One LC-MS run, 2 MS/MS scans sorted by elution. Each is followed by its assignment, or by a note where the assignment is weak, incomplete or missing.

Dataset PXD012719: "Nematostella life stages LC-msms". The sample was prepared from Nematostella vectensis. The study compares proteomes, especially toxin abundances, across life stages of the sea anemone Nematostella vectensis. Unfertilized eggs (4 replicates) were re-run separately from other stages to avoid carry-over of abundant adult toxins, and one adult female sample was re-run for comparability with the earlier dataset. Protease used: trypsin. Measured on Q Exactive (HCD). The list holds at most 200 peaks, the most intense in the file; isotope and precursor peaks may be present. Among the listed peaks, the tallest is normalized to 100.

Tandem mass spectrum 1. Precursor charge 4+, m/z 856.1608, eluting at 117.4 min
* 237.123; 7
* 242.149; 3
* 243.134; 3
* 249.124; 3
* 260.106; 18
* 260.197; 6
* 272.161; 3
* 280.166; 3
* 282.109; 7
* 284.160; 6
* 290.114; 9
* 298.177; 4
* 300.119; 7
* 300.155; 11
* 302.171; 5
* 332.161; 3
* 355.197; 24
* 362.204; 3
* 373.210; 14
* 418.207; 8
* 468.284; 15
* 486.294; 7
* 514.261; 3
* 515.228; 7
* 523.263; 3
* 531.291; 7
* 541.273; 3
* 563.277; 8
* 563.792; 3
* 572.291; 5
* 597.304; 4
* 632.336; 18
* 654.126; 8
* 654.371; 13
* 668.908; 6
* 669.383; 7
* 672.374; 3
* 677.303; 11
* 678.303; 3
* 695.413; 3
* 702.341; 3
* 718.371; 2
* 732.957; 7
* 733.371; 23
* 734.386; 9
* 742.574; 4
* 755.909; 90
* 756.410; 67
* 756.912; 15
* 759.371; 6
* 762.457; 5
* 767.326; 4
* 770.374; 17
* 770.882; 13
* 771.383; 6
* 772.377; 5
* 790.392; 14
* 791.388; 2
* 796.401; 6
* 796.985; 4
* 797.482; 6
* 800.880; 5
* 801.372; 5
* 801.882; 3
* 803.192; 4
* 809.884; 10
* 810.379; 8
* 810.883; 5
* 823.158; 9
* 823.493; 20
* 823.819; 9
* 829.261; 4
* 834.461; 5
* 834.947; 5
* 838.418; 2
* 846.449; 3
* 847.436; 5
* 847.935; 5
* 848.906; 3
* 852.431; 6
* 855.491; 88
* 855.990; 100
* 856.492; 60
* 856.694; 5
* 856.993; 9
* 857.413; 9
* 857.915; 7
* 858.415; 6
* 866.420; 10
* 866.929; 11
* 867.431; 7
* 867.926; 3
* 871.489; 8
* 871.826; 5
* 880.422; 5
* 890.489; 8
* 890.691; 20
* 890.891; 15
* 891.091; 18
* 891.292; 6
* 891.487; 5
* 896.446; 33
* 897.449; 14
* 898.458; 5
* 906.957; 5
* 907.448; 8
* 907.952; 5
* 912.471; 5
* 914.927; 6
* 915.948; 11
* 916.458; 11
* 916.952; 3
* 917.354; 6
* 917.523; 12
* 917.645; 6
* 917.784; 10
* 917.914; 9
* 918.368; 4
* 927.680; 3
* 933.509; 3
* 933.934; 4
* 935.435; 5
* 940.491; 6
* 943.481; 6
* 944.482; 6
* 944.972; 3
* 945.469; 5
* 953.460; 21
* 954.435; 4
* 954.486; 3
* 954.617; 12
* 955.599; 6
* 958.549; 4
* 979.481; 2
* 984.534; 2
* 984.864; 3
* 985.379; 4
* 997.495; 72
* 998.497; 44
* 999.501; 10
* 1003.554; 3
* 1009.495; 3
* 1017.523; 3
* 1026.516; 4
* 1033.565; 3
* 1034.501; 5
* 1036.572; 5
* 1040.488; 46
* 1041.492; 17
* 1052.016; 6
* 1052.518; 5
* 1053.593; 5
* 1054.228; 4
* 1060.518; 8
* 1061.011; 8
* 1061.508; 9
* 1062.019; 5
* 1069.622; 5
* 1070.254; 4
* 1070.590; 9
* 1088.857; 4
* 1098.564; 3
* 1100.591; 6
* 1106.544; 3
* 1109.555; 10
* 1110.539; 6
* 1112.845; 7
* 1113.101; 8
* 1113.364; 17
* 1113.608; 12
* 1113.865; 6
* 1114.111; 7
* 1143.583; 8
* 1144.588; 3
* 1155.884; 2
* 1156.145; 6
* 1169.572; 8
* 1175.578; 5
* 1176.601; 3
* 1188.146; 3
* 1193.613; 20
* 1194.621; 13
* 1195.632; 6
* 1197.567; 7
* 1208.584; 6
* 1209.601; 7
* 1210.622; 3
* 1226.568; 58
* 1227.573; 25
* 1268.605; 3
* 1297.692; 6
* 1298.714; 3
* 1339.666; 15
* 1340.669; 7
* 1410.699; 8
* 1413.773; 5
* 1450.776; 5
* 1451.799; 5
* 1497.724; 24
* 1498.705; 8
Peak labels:
418.207	y3 +NER
531.291	y4 +L
632.336	y5 +T
733.371	y6 +T
896.446	y7 +Y
997.495	y8 +T
1193.613	y10 +PV
597.304	y10++
796.401	b7
943.481	b8 +F
1143.583	b10 +TV
572.291	b10++
514.261	y4-NH3
979.481	y8-H2O
1176.601	y10-NH3
1498.705	y12-H2O
1026.516	b9-H2O
563.277	b10-H2O++
897.449	y7 isotope
898.458	y7 2nd isotope
944.482	b8 isotope
998.497	y8 isotope
999.501	y8 2nd isotope
1144.588	b10 isotope
1194.621	y10 isotope
1195.632	y10 2nd isotope
Best candidate: TKHENSVFTVM(+15.99)ENTLVGYC(+57.02)PVTYTTLNER with an M+2 precursor
Certainty: very low
Other contenders: TKHENSVFTVM(+15.99)EN(+0.98)TLVGYC(+57.02)PVTYTTLNER with an M+1 precursor (very low); TKHENSVFTVMENTLVGYC(+57.02)P(+15.99)VTYTTLNER with an M+2 precursor (very low)
Precursor neutral mass: 3420.614 Da (M+2 peak)

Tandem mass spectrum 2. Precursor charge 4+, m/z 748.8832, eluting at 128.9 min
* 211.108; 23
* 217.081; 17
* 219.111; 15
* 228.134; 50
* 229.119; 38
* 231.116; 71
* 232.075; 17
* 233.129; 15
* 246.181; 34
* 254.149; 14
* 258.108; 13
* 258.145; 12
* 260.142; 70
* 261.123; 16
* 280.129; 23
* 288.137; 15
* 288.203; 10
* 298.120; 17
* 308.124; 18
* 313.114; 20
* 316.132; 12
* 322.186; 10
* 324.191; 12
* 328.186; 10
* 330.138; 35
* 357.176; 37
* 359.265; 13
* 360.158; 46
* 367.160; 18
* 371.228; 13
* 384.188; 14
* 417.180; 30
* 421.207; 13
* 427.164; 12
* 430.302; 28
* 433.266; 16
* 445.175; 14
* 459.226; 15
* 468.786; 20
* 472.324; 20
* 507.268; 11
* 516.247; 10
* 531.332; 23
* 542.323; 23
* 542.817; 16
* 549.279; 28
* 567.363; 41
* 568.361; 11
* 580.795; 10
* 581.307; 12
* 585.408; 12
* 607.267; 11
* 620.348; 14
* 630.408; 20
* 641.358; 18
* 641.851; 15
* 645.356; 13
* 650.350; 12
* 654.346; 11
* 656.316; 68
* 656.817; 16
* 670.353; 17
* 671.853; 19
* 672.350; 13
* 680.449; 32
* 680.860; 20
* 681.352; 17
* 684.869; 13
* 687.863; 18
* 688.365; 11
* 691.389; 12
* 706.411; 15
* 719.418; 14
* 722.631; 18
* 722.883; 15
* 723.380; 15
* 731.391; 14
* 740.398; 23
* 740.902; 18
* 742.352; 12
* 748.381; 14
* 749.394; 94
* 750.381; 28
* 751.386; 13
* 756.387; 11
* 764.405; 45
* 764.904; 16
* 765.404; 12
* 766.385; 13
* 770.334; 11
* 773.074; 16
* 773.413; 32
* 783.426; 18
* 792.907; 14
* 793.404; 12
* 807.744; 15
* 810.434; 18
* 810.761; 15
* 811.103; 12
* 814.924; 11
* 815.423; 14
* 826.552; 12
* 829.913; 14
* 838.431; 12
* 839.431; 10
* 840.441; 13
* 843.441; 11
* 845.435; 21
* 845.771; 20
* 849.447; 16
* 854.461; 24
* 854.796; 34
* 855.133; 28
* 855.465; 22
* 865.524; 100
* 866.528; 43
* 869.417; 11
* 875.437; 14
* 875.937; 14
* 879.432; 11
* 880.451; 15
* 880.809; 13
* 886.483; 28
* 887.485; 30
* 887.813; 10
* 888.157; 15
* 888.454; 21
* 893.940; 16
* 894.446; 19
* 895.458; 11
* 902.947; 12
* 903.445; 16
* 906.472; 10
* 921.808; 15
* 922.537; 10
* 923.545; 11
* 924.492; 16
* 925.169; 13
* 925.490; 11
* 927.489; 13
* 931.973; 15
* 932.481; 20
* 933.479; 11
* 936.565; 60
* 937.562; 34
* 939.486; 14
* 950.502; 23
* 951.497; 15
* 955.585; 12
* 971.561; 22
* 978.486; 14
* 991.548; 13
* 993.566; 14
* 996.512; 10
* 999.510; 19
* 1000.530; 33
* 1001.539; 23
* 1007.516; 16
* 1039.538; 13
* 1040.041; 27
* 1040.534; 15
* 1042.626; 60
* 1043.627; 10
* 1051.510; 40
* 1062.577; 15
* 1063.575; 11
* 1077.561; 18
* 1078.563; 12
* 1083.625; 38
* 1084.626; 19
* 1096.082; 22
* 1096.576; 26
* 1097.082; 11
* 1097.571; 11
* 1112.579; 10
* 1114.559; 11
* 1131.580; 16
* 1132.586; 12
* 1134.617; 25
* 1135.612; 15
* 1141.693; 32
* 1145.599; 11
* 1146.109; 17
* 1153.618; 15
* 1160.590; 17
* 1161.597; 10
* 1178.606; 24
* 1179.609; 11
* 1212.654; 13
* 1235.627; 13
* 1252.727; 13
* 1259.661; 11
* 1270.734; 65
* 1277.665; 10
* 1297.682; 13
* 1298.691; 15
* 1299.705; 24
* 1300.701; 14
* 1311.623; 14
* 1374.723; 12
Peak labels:
246.181	y2 +VK
359.265	y3 +I
430.302	y4 +A
567.363	y5 +H
680.449	y6 +I
865.524	y8 +GQ
433.266	y8++
936.565	y9 +A
468.786	y9++
1083.625	y10 +F
542.323	y10++
1299.705	y12 +SE
650.350	y12++
764.405	y14++ +PM
814.924	y15++ +T
807.744	y22+++
845.435	y23+++ +L
231.116	b2 +MV
360.158	b3 +E
459.226	b4 +V
641.358	y12-H2O++
641.851	y12-NH3++
298.120	int. PMS-H2O
316.132	int. PMS
322.186	int. IHA
328.186	int. VEV
417.180	int. TPMS
445.175	int. PMSE
568.361	y5 isotope
764.904	y14++ isotope
765.404	y14++ 2nd isotope
815.423	y15++ isotope
845.771	y23+++ isotope
866.528	y8 isotope
937.562	y9 isotope
1084.626	y10 isotope
1300.701	y12 isotope
Best candidate: MVEVLAEEAH(+57.02)VVTPMSEFAGQIHAIVK
Certainty: low
Other contenders: MVEVLAE(+57.02)EAHVVTPMSEFAGQIHAIVK (very low); MVEVLAEE(+57.02)AHVVTPMSEFAGQIHAIVK (very low)
Precursor neutral mass: 2991.504 Da